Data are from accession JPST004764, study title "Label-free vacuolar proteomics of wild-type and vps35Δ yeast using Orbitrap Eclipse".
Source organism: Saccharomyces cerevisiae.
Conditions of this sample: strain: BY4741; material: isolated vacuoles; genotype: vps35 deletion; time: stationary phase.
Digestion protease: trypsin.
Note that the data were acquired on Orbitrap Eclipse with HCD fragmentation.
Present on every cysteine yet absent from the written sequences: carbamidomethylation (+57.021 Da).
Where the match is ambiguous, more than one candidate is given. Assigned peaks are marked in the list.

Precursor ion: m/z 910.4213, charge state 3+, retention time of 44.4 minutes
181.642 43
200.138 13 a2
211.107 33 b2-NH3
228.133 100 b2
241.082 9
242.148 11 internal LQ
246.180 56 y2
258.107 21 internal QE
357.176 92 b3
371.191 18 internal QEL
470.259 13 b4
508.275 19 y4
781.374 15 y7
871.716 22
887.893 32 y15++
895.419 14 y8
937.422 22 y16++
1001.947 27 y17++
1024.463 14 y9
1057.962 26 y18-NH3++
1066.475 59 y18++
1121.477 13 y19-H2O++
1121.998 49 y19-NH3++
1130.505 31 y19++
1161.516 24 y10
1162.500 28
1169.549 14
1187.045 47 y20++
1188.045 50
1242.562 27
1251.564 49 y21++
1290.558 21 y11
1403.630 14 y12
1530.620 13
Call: VQELQEEVNEQLEHENGSEFDVK (confidence 99%)
Modified residues: none; Error: -1.6 ppm; Explained intensity: 80%; Species: Saccharomyces cerevisiae; Residues whose order the peaks leave open: V1-Q2, N9-Q11, G17-E19, F20-D21, V22-K23